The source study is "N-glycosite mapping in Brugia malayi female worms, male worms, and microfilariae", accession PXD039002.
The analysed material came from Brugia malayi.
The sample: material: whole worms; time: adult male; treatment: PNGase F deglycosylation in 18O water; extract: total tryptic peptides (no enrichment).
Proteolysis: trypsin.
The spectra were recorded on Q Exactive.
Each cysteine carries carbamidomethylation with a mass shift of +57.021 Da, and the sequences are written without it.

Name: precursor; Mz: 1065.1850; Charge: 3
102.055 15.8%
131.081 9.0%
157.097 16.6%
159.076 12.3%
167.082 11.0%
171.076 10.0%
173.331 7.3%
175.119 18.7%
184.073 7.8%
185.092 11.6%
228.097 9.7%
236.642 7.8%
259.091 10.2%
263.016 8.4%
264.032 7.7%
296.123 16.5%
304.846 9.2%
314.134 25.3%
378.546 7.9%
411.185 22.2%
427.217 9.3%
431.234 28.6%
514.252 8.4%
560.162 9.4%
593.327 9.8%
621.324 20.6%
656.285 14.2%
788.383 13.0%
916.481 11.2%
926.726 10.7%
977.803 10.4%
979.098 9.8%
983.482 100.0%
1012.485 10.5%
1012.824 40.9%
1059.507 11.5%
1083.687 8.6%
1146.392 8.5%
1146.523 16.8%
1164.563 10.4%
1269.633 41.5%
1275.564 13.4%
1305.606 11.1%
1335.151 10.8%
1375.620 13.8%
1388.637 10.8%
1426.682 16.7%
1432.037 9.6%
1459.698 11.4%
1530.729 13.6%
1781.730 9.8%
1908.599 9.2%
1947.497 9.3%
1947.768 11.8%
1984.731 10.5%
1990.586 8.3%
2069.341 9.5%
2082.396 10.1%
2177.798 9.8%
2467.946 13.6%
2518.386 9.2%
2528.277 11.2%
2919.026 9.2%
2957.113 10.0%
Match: SASPPSEPLPSEIEEIAAIEDDKELDQQR
Estimated probability: 90%
Modifications: none | Formula: C135H217N35O54 | Calculated mass: 3192.5310 Da | Precursor mass error: +0.7 ppm | Cleavages seen: 12 of 28 | Protein: PID domain-containing protein (Bm7926, A0A4E9FCV7) | Protein positions: 183-211 | Protein's organism: Brugia malayi | Residues whose order the peaks leave open: S1-A2, P4-E7, P8-L9, P10-I16, A18-I19, E24-D26
Fragment annotation:
102.055 → immonium E
131.081 → a2
159.076 → b2
175.119 → y1
228.097 → b3-H2O
296.123 → internal-PSE-H2O
314.134 → internal-PSE
411.185 → internal-PPSE
427.217 → internal-SEPL
431.234 → y3
621.324 → internal-PPSEPL
656.285 → b7
788.383 → y6
916.481 → y7
983.482 → y26 3+
1012.485 → y27 3+
1059.507 → parent-NH3 3+
1146.523 → y9
1164.563 → y20 2+
1269.633 → y22 2+
1275.564 → y10
1459.698 → y12
1530.729 → y13